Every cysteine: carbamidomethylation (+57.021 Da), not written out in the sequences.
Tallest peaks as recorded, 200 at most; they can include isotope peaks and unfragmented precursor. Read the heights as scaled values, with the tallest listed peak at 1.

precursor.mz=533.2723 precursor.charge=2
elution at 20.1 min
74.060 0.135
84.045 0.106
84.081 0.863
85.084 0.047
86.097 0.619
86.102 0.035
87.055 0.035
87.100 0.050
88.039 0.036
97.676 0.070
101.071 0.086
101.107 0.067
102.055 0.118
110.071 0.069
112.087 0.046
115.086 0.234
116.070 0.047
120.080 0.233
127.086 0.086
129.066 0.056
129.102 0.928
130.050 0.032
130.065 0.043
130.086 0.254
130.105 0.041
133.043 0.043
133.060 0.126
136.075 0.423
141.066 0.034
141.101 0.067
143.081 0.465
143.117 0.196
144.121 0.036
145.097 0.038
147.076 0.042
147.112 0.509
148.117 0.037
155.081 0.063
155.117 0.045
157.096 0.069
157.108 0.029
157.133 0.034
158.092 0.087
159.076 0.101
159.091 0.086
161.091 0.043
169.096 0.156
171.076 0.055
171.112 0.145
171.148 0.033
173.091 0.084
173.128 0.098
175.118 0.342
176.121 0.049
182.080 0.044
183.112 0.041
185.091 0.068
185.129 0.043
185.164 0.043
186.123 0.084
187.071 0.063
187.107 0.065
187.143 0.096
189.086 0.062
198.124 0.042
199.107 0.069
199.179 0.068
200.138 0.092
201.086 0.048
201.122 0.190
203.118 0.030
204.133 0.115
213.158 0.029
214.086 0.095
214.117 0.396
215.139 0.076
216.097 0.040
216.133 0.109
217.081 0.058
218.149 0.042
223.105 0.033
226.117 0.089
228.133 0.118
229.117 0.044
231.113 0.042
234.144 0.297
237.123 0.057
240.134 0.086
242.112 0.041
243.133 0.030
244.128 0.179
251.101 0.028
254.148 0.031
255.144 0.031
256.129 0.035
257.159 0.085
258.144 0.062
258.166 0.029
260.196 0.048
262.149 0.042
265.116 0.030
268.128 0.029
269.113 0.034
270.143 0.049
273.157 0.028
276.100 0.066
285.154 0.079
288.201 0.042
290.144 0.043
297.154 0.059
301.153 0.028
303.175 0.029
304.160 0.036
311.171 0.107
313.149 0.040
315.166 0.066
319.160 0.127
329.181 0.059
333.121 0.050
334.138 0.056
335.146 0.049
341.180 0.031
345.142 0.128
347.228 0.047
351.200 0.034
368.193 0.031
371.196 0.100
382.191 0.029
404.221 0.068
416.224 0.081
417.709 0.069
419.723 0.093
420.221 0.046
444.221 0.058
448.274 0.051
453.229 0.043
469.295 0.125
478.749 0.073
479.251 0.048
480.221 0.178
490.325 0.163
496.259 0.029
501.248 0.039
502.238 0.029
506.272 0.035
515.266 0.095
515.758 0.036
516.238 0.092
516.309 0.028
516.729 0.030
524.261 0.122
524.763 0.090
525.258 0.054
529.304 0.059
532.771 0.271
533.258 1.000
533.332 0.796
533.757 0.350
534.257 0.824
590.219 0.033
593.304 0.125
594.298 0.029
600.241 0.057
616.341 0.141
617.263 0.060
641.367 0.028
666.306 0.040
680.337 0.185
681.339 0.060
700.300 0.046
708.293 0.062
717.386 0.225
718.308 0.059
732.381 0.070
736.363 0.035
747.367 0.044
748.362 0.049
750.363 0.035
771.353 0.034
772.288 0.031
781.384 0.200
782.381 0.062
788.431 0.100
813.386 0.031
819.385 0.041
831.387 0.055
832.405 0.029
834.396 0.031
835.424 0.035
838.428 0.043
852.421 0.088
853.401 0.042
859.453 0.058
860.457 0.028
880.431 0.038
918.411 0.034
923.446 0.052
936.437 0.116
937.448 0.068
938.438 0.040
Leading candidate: AAAATSIAM(+15.99)SR 99%
Chemical formula: C42H76N14O16S
Backbone bonds with an ion: 8 of 10
Source protein: Alpha-2-antiplasmin (SERPINF2, P08697)
Residues: 393-403
Measured neutral mass: 1064.530 Da
Cleavage: one end was not made by the enzyme
Order taken from the database: A8-M9
Peak assignments: 74.06 is imm. T; 86.10 is imm. L/I; 87.10 is imm. L/I iso1; 112.09 is imm. R-NH3; 115.09 is a2; 143.08 is b2; 157.11 is y1-H2O; 158.09 is y1-NH3; 175.12 is y1; 176.12 is y1 iso1; 186.12 is a3; 214.12 is b3; 226.12 is int AAT-H2O; 244.13 is int AAT; 257.16 is a4; 258.17 is a4 iso1; 262.15 is y2; 285.15 is b4; 297.15 is y5++; 315.17 is int AAAT; 368.19 is b5-H2O; 382.19 is y7-H2O++; 416.22 is y4-CH4SO; 417.71 is y8-H2O++; 453.23 is y9-H2O++; 480.22 is y4; 524.26 is parent-H2O++; 524.76 is parent-H2O++ iso1; 529.30 is y5-CH4SO; 593.30 is y5; 616.34 is y6-CH4SO; 680.34 is y6; 681.34 is y6 iso1; 717.39 is y7-CH4SO; 781.38 is y7; 782.38 is y7 iso1; 852.42 is y8; 859.45 is y9-CH4SO; 860.46 is y9-CH4SO iso1

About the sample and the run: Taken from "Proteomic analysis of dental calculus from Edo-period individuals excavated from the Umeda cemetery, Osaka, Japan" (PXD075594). The biological material was derived from Homo sapiens. The sample: material: dental calculus (archaeological). The proteins were cleaved with trypsin. Setup: Q Exactive Plus, HCD.